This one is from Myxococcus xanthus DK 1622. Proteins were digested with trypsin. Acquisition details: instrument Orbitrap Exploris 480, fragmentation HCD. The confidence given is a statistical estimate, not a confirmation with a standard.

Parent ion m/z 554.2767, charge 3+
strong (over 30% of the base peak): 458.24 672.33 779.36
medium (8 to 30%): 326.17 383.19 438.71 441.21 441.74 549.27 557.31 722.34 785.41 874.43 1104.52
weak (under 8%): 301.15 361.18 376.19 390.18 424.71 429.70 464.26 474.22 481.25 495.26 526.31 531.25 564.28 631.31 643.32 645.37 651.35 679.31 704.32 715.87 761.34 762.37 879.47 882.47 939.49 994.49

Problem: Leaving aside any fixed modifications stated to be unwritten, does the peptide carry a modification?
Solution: No, nothing to report.

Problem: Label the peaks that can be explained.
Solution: 361.18 (y3 +ADR), 458.24 (y4 +P), 557.31 (y5 +V), 672.33 (y6 +D), 785.41 (y7 +I), 882.47 (y8 +P), 441.74 (y8²⁺), 939.49 (y9 +G), 715.87 (y13²⁺), 474.22 (b4), 722.34 (b6 +TF), 779.36 (b7 +G), 390.18 (b7²⁺), 438.71 (b8²⁺ +P), 1104.52 (b10 +ID), 441.21 (y4-NH3), 704.32 (b6-H2O), 761.34 (b7-H2O), 429.70 (b8-H2O²⁺), 326.17 (internal PID), 383.19 (internal GPID)

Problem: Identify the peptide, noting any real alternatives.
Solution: TEKDTFGPIDVPADR
Estimated probability: 99%

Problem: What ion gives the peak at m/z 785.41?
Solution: At m/z 785.41: y7, corresponding to the last 7 residues (IDVPADR), charge 1+.

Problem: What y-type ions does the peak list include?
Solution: y3, y4, y5, y6, y7, y8, y9 and y13.

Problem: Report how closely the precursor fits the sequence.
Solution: The calculated value is m/z 554.2774, and the resulting error is -1.3 ppm.

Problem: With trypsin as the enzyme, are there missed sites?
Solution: 1 skipped, after K3.